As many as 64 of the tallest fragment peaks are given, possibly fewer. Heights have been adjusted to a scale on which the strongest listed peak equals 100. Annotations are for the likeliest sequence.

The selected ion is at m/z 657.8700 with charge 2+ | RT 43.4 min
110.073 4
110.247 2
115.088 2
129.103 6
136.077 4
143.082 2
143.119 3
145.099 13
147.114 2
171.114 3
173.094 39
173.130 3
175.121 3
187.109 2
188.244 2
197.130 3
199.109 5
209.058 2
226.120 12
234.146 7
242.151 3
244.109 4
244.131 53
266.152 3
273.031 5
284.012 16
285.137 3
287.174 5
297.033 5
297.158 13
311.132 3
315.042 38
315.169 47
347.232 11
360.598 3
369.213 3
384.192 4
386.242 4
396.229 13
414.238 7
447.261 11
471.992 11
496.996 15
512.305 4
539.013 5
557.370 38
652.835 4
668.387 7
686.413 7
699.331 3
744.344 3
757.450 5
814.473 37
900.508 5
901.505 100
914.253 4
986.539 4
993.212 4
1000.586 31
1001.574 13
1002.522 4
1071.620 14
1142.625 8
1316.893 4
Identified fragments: 147.114 is y1 +K | 234.146 is y2 +S | 347.232 is y3 +L | 557.370 is y5 +PI | 686.413 is y6 +Q(deam) | 757.450 is y7 +A | 814.473 is y8 +G | 901.505 is y9 +S | 1071.620 is y11 +AV | 173.094 is b2 +TA | 244.131 is b3 +A | 315.169 is b4 +A | 414.238 is b5 +V | 129.103 is y1-H2O | 226.120 is b3-H2O | 297.158 is b4-H2O | 396.229 is b5-H2O | 145.099 is a2 | 287.174 is a4 | 386.242 is a5 | 115.088 is internal AA-CO | 143.082 is internal AA | 143.119 is internal AV-CO | 171.114 is internal AV | 187.109 is internal VS | 242.151 is internal AAV
Top candidate: TAAAVSGAQ(deam)PILSK
Chance of being right: 0.99
Modifications: deamidation on Q9 | Molecular formula: C57H99N15O20 | Error: +4.8 ppm | Matched intensity: 64% | Cleavages seen: 11 of 13 | Source protein: Perilipin-3 (PLIN3, O60664) | Protein positions: 71-84 | Species: Homo sapiens | Observed mass: 1313.725 Da

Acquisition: In terms of species, the sample is from Homo sapiens. Precursors were fragmented using HCD.